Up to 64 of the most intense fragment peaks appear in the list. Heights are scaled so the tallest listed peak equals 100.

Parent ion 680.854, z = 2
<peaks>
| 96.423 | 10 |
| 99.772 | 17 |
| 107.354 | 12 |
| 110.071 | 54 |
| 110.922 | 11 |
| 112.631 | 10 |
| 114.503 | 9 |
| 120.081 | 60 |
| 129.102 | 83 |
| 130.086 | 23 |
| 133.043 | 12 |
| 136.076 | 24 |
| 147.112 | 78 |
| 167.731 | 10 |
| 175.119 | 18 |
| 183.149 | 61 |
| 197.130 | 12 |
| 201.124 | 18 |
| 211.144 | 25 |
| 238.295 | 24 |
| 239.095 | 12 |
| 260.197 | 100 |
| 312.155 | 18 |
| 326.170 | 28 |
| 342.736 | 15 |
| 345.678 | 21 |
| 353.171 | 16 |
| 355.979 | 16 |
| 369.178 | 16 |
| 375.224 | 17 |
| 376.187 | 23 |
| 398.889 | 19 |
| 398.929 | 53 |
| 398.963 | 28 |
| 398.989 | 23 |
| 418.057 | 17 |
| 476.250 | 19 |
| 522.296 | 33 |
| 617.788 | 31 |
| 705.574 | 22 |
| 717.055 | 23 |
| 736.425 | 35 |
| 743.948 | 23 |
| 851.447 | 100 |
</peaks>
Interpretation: (-17.03)-QTSPLDTIFDIK
ID confidence: high, 99%
Competing matches: nothing close
Molecular formula: C62H97N13O21
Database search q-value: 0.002
Protein's organism: Schistosoma mansoni
Measured neutral mass: 1359.693 Da
Annotated peaks: 147.11 (y1) | 260.20 (y2) | 375.22 (y3) | 522.30 (y4) | 736.43 (y6) | 851.45 (y7) | 129.10 (y1-H2O) | 130.09 (y1-NH3) | 326.17 (int(PLD)) | 376.19 (int(IFD)) | 120.08 (imm F)

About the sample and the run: Derived from Schistosoma mansoni. Conditions of this sample: material: esophageal fragment; time: adult, 45 days after mouse infection. Proteins were subjected to digestion with trypsin.